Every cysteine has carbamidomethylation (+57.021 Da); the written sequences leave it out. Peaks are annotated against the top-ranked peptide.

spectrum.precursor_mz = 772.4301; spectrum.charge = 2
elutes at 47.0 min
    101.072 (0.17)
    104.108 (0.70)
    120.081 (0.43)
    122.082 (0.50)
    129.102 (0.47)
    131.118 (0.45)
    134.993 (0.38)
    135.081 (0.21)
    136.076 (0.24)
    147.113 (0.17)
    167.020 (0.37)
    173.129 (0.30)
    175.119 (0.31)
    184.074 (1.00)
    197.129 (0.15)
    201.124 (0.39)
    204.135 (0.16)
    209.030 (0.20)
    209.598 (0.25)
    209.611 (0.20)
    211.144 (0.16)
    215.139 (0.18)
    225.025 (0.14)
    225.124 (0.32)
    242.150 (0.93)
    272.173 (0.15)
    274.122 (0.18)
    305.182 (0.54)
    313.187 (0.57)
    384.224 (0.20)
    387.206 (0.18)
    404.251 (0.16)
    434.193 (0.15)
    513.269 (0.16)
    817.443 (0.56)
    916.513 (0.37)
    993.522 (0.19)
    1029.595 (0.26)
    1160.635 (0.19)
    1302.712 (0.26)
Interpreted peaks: y1+ at 147.113; y2+ at 204.135; y3+ at 305.182; y4+ at 404.251; y8+ at 817.443; y9+ at 916.513; y10+ at 1029.595; y11+ at 1160.635; y13+ at 1302.712; b2+ at 242.150; b3+ at 313.187; b4+ at 384.224; y1-H2O+ at 129.102; b2-NH3+ at 225.124; AAM internal at 274.122; AAML internal at 387.206; imm Q at 101.072
Suggested sequence: LQAAMLVGNELVTGK 99%
Formula: C67H118N18O21S; Theoretical neutral mass: 1542.8440 Da; Share of listed intensity explained: 44%; Cleavages seen: 10 of 14; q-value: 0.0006

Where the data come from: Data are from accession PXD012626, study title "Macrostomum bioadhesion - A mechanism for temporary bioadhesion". The origin of the sample is Macrostomum lignano. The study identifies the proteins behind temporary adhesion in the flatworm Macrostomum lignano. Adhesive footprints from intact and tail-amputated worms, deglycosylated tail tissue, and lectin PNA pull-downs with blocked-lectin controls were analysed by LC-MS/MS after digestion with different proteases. Proteins were proteolysed with trypsin. Spectra were acquired by HCD fragmentation; the instrument was Q Exactive.